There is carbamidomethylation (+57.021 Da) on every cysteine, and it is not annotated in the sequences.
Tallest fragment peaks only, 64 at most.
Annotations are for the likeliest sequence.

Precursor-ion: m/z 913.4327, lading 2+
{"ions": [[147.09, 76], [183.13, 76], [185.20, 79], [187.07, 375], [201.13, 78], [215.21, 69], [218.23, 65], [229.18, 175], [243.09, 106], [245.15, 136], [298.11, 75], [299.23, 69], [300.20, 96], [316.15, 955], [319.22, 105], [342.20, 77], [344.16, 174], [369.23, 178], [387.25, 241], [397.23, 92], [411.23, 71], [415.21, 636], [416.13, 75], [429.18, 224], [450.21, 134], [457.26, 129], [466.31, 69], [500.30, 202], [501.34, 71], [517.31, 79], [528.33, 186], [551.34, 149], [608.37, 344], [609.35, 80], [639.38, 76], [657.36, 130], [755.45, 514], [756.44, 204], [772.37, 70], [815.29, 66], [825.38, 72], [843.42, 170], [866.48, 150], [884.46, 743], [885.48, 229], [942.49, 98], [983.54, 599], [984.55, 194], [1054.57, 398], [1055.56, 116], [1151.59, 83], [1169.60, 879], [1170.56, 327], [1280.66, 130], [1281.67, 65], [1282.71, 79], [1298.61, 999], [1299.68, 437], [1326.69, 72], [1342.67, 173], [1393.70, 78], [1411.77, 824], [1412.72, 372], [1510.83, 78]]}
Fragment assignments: {"y1": 147.09, "y2": 218.23, "y3": 319.22, "y4": 450.21, "y5": 551.34, "y6": 608.37, "y7": 755.45, "y8": 884.46, "y9": 983.54, "y10": 1054.57, "y11": 1169.60, "y12": 1298.61, "y13": 1411.77, "y14": 1510.83, "b2": 187.07, "b3": 316.15, "b4": 415.21, "b5": 528.33, "b6": 657.36, "b7": 772.37, "b8": 843.42, "b9": 942.49, "y2-NH3": 201.13, "y8-H2O": 866.48, "y11-H2O": 1151.59, "y12-H2O": 1280.66, "y13-H2O": 1393.70, "b3-H2O": 298.11, "b4-H2O": 397.23, "b6-H2O": 639.38, "b8-H2O": 825.38, "a4": 387.25, "a5": 500.30, "b4 isotope": 416.13, "y6 isotope": 609.35, "y7 isotope": 756.44, "y8 isotope": 885.48, "y9 isotope": 984.55, "y10 isotope": 1055.56, "y11 isotope": 1170.56, "y12 isotope": 1299.68, "y13 isotope": 1412.72}
Top hit: ADEVLEDAVEFGTMTAK
Match probability: 99%
Modified residues: none
Elemental formula: C78H124N18O30S
Theoretical neutral mass: 1824.8451 Da
Precursor error: +3.1 ppm
Matched intensity: 84%
Backbone bonds with an ion: 15 of 16
Precursor neutral mass: 1824.851 Da
Stretches of unproven order: A1-D2

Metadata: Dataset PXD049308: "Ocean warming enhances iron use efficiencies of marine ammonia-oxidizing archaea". The analysed material came from Nitrosopumilus maritimus SCM1. The digestion used trypsin. Tandem mass spectra were obtained on Orbitrap Fusion. Fragment m/z values are accurate only to about 0.5.